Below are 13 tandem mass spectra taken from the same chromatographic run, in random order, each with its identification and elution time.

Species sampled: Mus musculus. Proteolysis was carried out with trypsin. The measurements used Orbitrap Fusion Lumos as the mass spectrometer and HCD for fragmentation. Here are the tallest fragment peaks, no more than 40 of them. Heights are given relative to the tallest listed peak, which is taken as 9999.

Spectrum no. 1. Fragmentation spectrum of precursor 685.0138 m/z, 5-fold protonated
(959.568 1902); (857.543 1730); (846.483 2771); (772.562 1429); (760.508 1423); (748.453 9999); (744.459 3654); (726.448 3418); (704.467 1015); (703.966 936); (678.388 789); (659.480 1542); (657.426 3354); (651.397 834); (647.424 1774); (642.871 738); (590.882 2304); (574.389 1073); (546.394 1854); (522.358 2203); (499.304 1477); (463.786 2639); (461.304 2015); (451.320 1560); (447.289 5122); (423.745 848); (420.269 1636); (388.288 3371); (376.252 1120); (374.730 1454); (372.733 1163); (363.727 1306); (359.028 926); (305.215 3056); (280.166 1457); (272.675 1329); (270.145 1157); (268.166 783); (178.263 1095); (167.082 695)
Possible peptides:
  [TMTpro]-AAPLSLC[Carbamidomethyl]ALTAVDQSVLLLK[TMTpro]PEAK[TMTpro] (confident)
Marked peaks:
cleaved tag 305.215
y4++ 374.730
b1 376.252
b2 447.289
y1 451.320
y2 522.358
LK[TMTpro] internal 546.394
y5++ 590.882
y6++ 647.424
y3 651.397
b4 657.426
LLK[TMTpro] internal 659.480
y7++ 703.966
y7++ iso1 704.467
b5-H2O 726.448
b5 744.459
y4 748.453
y8++ 760.508
LLLK[TMTpro] internal 772.562
b6 857.543
tR = 117.3 min

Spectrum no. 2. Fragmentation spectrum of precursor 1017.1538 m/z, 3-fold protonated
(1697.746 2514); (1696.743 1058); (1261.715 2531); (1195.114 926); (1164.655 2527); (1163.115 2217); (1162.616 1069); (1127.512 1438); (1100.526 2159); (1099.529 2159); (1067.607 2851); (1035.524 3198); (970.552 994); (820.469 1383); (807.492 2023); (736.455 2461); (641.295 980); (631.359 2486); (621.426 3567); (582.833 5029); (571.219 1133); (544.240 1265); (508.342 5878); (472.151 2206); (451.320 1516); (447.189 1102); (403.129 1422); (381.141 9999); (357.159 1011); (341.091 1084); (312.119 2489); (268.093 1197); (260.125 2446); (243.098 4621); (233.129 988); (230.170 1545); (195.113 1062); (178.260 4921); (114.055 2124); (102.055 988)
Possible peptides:
  [Acetyl]-AEC[Carbamidomethyl]C[Carbamidomethyl]VPVC[Carbamidomethyl]PRPM[Oxidation]C[Carbamidomethyl]IPPPYADLGK[TMTpro] (confident)
Marked peaks:
imm. E 102.055
b1 114.055
PP internal 195.113
b2 243.098
C[Carbamidomethyl]VP internal 357.159
b3 403.129
PYAD internal 447.189
y1 451.320
y2 508.342
PPYAD internal 544.240
y8++ 582.833
y3 621.426
y9++ 631.359
PPPYAD internal 641.295
y4 736.455
y5 807.492
y6 970.552
y7 1067.607
y8 1164.655
y9 1261.715
tR = 69.5 min

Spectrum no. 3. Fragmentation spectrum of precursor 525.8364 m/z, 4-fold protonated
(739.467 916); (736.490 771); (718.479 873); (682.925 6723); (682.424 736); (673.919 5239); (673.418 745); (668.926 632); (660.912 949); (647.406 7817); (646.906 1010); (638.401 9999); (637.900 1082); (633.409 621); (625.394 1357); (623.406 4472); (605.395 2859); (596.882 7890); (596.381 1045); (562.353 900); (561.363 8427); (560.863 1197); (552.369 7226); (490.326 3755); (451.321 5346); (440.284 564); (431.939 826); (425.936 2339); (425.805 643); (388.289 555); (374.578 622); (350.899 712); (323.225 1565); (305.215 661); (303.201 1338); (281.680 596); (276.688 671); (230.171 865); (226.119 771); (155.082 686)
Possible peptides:
  [TMTpro]-K[TMTpro]LEAAATALATK[TMTpro] (confident)
Marked peaks:
y2++ 276.688
y3-H2O++ 303.201
cleaved tag 305.215
b2++ 425.805
y1 451.321
b3++ 490.326
y2 552.369
b5++ 561.363
b6++ 596.882
y3-H2O 605.395
y3 623.406
b7-H2O++ 638.401
b7++ 647.406
b8-H2O++ 673.919
b8++ 682.925
y4-H2O 718.479
y4 736.490
b9++ 739.467
tR = 66.9 min

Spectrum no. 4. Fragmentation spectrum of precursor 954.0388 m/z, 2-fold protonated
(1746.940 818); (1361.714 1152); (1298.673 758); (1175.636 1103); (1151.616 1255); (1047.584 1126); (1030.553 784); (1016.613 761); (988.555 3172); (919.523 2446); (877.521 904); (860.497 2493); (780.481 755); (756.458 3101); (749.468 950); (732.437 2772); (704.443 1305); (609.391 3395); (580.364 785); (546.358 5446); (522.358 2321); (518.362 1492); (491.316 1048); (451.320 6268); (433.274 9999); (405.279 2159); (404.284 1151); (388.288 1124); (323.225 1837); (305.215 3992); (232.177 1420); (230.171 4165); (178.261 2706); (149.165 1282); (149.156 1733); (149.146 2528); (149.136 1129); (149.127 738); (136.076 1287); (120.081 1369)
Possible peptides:
  [TMTpro]-QIWQQYFSAK[TMTpro] (confident)
Marked peaks:
imm. F 120.081
imm. Y 136.076
cleaved tag 305.215
a1 405.279
b1 433.274
y1 451.320
a2 518.362
y2 522.358
b2 546.358
y3 609.391
a3 704.443
b3 732.437
y4 756.458
b4 860.497
y5 919.523
b5 988.555
y6-NH3 1030.553
y6 1047.584
b6 1151.616
y7 1175.636
y8 1361.714
tR = 79.7 min

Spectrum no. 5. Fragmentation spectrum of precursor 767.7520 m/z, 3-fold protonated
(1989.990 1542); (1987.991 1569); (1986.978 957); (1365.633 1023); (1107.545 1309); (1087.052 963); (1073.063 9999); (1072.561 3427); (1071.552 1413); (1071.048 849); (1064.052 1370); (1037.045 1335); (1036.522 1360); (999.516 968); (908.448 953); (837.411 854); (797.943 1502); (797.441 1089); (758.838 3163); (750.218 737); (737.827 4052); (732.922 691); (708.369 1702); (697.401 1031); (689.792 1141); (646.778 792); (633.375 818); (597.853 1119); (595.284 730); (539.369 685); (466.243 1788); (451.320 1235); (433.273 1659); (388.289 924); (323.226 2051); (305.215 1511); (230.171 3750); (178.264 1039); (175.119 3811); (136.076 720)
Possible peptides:
  [TMTpro]-QAK[TMTpro]EEAQAEIEQYR (confident)
Marked peaks:
imm. Y 136.076
y1 175.119
cleaved tag 305.215
b1 433.273
y3 466.243
y4 595.284
b5++ 597.853
b6++ 633.375
b7++ 697.401
y5 708.369
b8++ 732.922
b9++ 797.441
b9++ iso1 797.943
y6 837.411
y7 908.448
y9 1107.545
y11 1365.633
tR = 47.3 min

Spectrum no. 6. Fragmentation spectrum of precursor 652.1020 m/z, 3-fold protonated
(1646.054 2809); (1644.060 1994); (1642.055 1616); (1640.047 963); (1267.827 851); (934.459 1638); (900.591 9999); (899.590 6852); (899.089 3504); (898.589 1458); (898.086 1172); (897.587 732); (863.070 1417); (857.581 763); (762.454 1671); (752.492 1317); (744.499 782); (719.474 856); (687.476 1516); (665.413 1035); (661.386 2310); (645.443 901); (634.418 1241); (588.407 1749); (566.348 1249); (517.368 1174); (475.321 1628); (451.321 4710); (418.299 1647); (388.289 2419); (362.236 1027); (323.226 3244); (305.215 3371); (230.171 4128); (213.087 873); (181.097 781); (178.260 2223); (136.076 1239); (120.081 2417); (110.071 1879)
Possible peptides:
  [TMTpro]-GILVGIK[TMTpro]VDK[TMTpro] (confident)
Marked peaks:
cleaved tag 305.215
b1 362.236
y1 451.321
b2 475.321
y2 566.348
b3 588.407
y6++ 634.418
b7++ 645.443
y3 665.413
b4 687.476
b5 744.499
b9++ 752.492
b6 857.581
y6 1267.827
tR = 67.8 min

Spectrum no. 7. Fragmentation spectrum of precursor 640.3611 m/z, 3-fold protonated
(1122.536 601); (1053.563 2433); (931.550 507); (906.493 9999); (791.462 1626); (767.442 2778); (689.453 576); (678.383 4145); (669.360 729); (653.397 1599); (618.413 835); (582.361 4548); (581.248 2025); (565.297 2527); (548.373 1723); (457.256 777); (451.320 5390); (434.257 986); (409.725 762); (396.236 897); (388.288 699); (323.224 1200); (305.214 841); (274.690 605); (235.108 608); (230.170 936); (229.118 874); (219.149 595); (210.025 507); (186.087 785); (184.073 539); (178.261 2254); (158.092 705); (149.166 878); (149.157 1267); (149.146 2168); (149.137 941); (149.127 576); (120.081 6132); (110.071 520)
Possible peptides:
  [TMTpro]-EMLLDFVNAMK[TMTpro] (confident)
Marked peaks:
imm. F 120.081
NA-CO internal 158.092
NA internal 186.087
LD internal 229.118
cleaved tag 305.214
b1 434.257
y1 451.320
b2 565.297
y2 582.361
y3 653.397
b3 678.383
y4 767.442
b4 791.462
b5 906.493
b6 1053.563
tR = 112.8 min

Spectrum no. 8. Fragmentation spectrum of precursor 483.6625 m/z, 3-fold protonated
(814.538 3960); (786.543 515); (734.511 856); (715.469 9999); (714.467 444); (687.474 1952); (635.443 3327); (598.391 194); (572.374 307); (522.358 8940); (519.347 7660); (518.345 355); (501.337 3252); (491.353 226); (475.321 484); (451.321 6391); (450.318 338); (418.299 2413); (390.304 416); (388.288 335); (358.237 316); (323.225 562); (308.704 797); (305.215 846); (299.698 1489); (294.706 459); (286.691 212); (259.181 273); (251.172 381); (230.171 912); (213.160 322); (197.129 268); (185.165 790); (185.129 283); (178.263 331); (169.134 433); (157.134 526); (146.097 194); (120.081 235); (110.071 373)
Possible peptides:
  [TMTpro]-LTPVVLAK[TMTpro] (confident)
Marked peaks:
LA-CO internal 157.134
PV-CO internal 169.134
LA internal 185.129
VL-CO internal 185.165
PV internal 197.129
VL internal 213.160
cleaved tag 305.215
a1 390.304
b1 418.299
y1 451.321
a2 491.353
b2-H2O 501.337
b2 519.347
y2 522.358
b3-H2O 598.391
y3 635.443
a4 687.474
b4 715.469
y4 734.511
a5 786.543
b5 814.538
tR = 68.5 min

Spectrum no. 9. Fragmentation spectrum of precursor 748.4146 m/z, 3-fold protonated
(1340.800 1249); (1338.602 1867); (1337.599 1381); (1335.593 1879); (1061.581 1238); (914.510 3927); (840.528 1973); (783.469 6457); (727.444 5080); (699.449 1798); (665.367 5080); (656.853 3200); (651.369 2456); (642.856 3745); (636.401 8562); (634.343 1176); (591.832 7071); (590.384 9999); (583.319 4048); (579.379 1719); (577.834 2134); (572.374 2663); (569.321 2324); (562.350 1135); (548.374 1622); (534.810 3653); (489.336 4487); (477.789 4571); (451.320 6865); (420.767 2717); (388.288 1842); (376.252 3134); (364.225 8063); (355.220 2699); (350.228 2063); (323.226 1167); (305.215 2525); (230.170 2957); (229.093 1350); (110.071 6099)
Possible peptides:
  [TMTpro]-AITHLNNNFMFGQK[TMTpro] (confident)
Marked peaks:
imm. H 110.071
NN internal 229.093
cleaved tag 305.215
b4-H2O++ 355.220
b4++ 364.225
b1 376.252
b5++ 420.767
y1 451.320
b6++ 477.789
b2 489.336
b7++ 534.810
y2-NH3 562.350
b3-H2O 572.374
y2 579.379
b8-NH3++ 583.319
b3 590.384
b8++ 591.832
y3 636.401
b9-NH3++ 656.853
b9++ 665.367
a4 699.449
b4 727.444
y4 783.469
b5 840.528
y5 914.510
y6 1061.581
tR = 65.4 min

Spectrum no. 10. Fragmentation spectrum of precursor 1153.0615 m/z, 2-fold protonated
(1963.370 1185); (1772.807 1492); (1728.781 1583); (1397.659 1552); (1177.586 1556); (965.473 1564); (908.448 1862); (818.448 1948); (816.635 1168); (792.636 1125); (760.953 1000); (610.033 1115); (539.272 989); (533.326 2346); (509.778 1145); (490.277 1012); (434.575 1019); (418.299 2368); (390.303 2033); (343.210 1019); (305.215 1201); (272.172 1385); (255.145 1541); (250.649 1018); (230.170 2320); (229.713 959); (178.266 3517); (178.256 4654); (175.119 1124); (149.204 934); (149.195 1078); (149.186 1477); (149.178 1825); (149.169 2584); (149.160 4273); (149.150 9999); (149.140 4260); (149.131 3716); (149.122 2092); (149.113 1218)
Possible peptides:
  [TMTpro]-LDC[Carbamidomethyl]SQGYTEENTIFAPR (confident)
Marked peaks:
y1 175.119
y2-NH3 255.145
y2 272.172
cleaved tag 305.215
y3 343.210
a1 390.303
b1 418.299
y4 490.277
b2 533.326
y7 818.448
b5 908.448
b6 965.473
y10 1177.586
y12 1397.659
y15 1772.807
tR = 61.8 min

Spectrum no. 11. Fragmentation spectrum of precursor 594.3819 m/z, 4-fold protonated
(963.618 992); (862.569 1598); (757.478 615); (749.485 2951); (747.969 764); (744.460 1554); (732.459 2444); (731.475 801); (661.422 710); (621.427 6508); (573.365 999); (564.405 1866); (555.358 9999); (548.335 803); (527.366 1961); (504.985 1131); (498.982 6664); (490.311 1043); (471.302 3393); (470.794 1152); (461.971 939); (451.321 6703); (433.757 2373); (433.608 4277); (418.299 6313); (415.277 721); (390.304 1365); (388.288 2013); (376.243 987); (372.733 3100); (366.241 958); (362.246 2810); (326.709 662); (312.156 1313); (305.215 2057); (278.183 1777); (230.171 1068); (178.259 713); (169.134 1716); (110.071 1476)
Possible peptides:
  [TMTpro]-IHPVDK[TMTpro]LTIQGLK[TMTpro] (confident)
Marked peaks:
imm. H 110.071
b2++ 278.183
cleaved tag 305.215
PVD internal 312.156
b3++ 326.709
b4++ 376.243
a1 390.304
b1 418.299
b6+++ 433.608
b5++ 433.757
y1 451.321
b7+++ 471.302
b8+++ 504.985
a2 527.366
DK[TMTpro] internal 548.335
b2 555.358
y2 564.405
y3 621.427
DK[TMTpro]L internal 661.422
y4-H2O 731.475
y4-NH3 732.459
PVDK[TMTpro] internal 744.460
b8-H2O++ 747.969
y4 749.485
y5 862.569
y6 963.618
tR = 62.8 min

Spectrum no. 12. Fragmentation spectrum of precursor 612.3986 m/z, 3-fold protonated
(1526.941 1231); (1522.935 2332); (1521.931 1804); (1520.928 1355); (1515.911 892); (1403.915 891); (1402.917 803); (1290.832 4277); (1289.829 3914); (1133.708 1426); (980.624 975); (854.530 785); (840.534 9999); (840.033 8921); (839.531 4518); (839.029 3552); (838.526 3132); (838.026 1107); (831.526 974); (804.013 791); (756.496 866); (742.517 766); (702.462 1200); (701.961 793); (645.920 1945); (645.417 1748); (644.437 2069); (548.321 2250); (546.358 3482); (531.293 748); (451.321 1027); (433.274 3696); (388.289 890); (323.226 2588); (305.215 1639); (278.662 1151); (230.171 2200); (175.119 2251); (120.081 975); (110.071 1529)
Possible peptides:
  [TMTpro]-QLPLVK[TMTpro]PYLR (confident)
Marked peaks:
y1 175.119
cleaved tag 305.215
b1 433.274
y4-NH3 531.293
b2 546.358
y4 548.321
b6++ 644.437
y8++ 645.417
y8++ iso1 645.920
y9++ 701.961
y9++ iso1 702.462
PLVK[TMTpro] internal 742.517
b4 756.496
y5 980.624
y8 1289.829
y8 iso1 1290.832
y9 1402.917
y9 iso1 1403.915
tR = 66.2 min

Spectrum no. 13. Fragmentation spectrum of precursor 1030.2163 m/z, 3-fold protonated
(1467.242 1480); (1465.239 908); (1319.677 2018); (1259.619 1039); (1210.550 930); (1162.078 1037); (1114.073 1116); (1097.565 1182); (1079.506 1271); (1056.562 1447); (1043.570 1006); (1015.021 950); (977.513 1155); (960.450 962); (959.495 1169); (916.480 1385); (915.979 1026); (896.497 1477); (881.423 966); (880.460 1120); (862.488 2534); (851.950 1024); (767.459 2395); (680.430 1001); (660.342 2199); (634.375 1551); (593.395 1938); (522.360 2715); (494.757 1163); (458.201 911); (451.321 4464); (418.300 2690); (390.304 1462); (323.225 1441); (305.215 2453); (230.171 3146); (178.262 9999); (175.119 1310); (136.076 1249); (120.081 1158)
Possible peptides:
  [TMTpro]-LSELDDRADALQAGASQFESSAAK[TMTpro] (fairly confident)
Marked peaks:
imm. F 120.081
cleaved tag 305.215
a1 390.304
b1 418.300
y1 451.321
DDRA internal 458.201
y2 522.360
y3 593.395
b3 634.375
b9++ 660.342
y4 680.430
y5 767.459
b13++ 851.950
b5 862.488
b14++ 880.460
y6 896.497
b15++ 915.979
b15++ iso1 916.480
b16++ 959.495
b6 977.513
b17-NH3++ 1015.021
y7 1043.570
y18++ 1056.562
y19++ 1114.073
b9 1319.677
tR = 71.5 min